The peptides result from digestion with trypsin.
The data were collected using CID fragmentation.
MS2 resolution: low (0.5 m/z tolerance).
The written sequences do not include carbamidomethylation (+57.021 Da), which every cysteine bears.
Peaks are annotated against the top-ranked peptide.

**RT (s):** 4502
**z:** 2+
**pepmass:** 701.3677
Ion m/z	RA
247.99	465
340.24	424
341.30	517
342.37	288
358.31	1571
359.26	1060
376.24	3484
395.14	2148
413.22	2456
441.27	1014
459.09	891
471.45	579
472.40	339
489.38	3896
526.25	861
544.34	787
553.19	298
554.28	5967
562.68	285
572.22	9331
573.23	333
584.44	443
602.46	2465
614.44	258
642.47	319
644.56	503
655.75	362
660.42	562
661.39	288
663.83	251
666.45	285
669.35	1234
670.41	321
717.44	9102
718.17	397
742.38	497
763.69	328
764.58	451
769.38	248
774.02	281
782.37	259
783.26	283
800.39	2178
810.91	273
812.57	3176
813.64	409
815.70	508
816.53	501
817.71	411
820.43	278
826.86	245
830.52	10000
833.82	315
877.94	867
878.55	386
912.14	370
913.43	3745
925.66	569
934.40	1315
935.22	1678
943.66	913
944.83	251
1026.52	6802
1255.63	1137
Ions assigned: y5 = 489.38; y6 = 602.46; y7 = 717.44; y8 = 830.52; y9 = 943.66; b4 = 459.09; b5 = 572.22; b7 = 800.39; b8 = 913.43; b12 = 1255.63; y3-NH3 = 358.31; y6-H2O = 584.44; y9-H2O = 925.66; b4-H2O = 441.27; b5-H2O = 554.28; b7-H2O = 782.37; a5 = 544.34; b5 13C = 573.23; y9 13C = 944.83
Best hit: [+27.9949]-MDAIILDLGGDIK (favoured, 80%)